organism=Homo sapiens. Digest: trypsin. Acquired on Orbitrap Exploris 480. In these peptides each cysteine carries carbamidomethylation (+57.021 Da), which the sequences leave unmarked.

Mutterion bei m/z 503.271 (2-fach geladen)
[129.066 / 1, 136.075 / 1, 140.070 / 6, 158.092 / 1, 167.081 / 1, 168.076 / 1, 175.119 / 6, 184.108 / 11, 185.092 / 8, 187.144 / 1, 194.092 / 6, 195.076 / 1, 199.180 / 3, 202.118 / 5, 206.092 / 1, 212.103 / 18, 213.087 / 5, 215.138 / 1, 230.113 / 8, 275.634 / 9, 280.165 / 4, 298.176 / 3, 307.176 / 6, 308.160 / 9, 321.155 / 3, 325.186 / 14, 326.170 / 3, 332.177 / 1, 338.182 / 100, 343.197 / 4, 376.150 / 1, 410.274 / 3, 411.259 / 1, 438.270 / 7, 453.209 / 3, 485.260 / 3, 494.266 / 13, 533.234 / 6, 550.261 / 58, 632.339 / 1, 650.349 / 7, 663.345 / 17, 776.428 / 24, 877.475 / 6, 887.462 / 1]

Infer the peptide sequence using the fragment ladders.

Precursor at m/z 503.271 and 2+, hence neutral mass 1004.527 Da.

We read the y series from the C-terminus, starting from water plus a proton (19.018):
y1 175.119: +156.101 = R
y2 338.182: +163.063 = Y
y3 453.209: +115.027 = D
y4 550.261: +97.052 = P
y5 663.345: +113.084 = L/I
y6 776.428: +113.083 = L/I
y7 877.475: +101.047 = T
Subtract the last y ion from the whole peptide (MH+): 128.06 = Q

Series: b; read from: N-terminus; start: a proton (1.007):
b2 230.113: +229.106 = a gap (could be Q + T, in either order)
b3 343.197: +113.084 = L/I

Calculated mass 1004.529 Da; matched peptide QTIIPDYR. Note that the steps do not separate L from I.

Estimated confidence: 0.99
Peak identities: [(136.075, "Imm-Y"), (158.092, "y1-NH3"), (175.119, "y1"), (187.144, "internal-TI-CO"), (202.118, "a2"), (212.103, "b2-H2O"), (213.087, "b2-NH3"), (215.138, "internal-TI"), (230.113, "b2"), (275.634, "y4^2"), (321.155, "y2-NH3"), (325.186, "b3-H2O"), (326.170, "b3-NH3"), (332.177, "y5^2"), (338.182, "y2"), (343.197, "b3"), (376.150, "internal-PDY"), (438.270, "b4-H2O"), (453.209, "y3"), (494.266, "p-H2O^2"), (533.234, "y4-NH3"), (550.261, "y4"), (650.349, "b6-H2O"), (663.345, "y5"), (776.428, "y6"), (877.475, "y7")]